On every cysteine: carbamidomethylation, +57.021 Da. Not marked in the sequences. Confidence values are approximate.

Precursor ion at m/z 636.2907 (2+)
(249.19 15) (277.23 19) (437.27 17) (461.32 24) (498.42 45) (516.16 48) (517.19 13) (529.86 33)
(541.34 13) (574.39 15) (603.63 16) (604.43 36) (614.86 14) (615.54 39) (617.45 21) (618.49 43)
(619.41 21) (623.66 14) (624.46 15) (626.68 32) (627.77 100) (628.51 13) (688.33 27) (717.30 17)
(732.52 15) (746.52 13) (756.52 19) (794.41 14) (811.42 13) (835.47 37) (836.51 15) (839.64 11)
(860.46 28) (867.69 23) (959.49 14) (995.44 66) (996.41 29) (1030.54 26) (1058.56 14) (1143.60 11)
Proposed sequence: FECFNIQDAK, 99%
Formula: C56H82N14O18S
Theoretical neutral mass: 1270.5652 Da
Precursor error: +1.3 ppm
Matched intensity: 44%
Bond coverage: 5 of 9
Neutral mass: 1270.567 Da
Fragment ions:
parent-H2O++: 627.77
y8+: 995.44
y8++: 498.42
y7+: 835.47
y8+ isotope: 996.41
y6+: 688.33
y4+: 461.32
b2+: 277.23
b3+: 437.27
a2+: 249.19
y7+ isotope: 836.51
y5+: 574.39
b6-NH3+: 794.41
b6+: 811.42

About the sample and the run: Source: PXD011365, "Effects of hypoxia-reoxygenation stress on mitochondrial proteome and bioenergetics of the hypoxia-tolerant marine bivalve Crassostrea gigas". Organism: Magallana gigas. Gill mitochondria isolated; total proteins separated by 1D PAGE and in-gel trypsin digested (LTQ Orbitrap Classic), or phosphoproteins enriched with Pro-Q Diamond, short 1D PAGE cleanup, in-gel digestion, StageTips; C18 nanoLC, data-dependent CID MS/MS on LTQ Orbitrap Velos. The sample: material: gill mitochondria; extract: phosphoprotein-enriched mitochondrial proteins. The peptides result from digestion with trypsin. Low-resolution MS/MS; allow 0.5 m/z on fragment masses.